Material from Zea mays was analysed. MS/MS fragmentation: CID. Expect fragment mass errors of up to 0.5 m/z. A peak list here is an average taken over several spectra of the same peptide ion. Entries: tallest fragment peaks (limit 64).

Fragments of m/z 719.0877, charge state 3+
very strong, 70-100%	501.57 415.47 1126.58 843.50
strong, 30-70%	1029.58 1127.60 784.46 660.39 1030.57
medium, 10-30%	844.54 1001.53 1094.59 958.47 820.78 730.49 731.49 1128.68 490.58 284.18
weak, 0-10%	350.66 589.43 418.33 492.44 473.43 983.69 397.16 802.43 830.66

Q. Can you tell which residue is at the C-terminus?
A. Arginine (R).

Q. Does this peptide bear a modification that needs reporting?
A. Yes, report a TMT 6/10/11-plex tag on the N-terminus and a TMT 6/10/11-plex tag on K1.

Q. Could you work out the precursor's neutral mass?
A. (m/z − 1.00728) × 3 = 2154.241 Da.

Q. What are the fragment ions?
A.
b2++: 350.66
b3++: 415.47
y4: 418.33
y8: 730.49
b11++: 784.46
y9: 843.50
y9 M+1: 844.54
y10: 958.47
y11 or b5: 1029.58
y12: 1126.58
y12 M+1: 1127.60

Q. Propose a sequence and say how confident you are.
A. (+229.16)-K(+229.16)LESLPADLAAAVEGGR, 0.99

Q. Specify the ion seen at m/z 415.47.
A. m/z 415.47, ion b3++, the first 3 residues (KLE), charge 2+.

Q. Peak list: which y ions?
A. y4, y8, y9, y10 and y12.

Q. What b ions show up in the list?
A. b2, b3 and b11.